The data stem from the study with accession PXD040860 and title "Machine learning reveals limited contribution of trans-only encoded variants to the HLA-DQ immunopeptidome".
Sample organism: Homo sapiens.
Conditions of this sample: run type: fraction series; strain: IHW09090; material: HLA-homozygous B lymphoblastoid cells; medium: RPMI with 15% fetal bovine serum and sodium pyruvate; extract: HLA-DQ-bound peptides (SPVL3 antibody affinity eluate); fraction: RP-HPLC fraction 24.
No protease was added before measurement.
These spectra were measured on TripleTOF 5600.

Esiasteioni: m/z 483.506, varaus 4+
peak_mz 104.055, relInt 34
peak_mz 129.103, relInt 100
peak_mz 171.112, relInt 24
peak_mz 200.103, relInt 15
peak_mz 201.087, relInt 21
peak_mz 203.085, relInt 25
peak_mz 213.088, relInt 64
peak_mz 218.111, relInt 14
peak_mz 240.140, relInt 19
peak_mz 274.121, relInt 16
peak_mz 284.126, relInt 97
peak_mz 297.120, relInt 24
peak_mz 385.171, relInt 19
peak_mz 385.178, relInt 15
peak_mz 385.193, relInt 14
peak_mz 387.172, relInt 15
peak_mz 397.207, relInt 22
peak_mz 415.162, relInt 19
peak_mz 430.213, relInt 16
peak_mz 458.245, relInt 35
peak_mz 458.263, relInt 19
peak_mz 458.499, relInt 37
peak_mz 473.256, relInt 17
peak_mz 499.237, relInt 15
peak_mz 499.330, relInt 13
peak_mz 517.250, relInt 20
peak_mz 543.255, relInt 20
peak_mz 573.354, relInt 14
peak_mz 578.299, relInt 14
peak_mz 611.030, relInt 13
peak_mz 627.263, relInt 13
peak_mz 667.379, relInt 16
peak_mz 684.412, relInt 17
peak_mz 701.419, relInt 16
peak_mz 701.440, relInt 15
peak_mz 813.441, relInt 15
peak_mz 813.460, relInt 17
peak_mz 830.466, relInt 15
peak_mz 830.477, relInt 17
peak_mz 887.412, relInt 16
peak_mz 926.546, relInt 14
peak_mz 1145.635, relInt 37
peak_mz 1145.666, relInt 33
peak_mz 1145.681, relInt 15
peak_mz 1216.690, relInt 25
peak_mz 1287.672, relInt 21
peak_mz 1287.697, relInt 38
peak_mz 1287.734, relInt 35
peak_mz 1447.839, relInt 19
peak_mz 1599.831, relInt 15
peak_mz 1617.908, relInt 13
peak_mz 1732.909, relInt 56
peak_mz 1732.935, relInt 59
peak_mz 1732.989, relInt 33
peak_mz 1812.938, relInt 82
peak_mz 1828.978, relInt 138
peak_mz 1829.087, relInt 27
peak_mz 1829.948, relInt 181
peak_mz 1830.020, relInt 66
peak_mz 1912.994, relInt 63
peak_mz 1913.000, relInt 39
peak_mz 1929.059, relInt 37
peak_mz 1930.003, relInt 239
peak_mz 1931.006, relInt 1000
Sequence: TPDAMKAAMALEKKLNQA (confidence 0.99)
Elemental formula: C82H143N23O26S2 | Calculated mass: 1930.0016 Da | Share of listed intensity explained: 59% | Cleavages seen: 11 of 17 | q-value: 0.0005 | Protein match: Ferritin light chain (FTL, P02792) | Location: 93-110 | Species: Homo sapiens | Stretches of unproven order: M5-K6, M9-L11, K13-L15, Q17-A18
Interpreted peaks: 1931.006 -> prec, 1829.948 -> y17, 284.126 -> int PDA, 1812.938 -> y17-NH3, 1732.909 -> y16, 1287.697 -> y12, 458.499 -> y17++++ isotope, 1145.635 -> y10, 458.245 -> y17++++, 104.055 -> immonium M, 1216.690 -> y11, 171.112 -> a2, 201.087 -> y2-NH3, 543.255 -> int PDAMK, 415.162 -> int PDAM, 385.171 -> b4, 684.412 -> y6-NH3, 830.477 -> y7, 274.121 -> int AAM, 200.103 -> y2-H2O, 1599.831 -> b15, 385.178 -> b8-NH3++, 701.440 -> y6, 813.441 -> y7-NH3, 218.111 -> y2, 578.299 -> y16+++, 926.546 -> y8-NH3, 1617.908 -> y15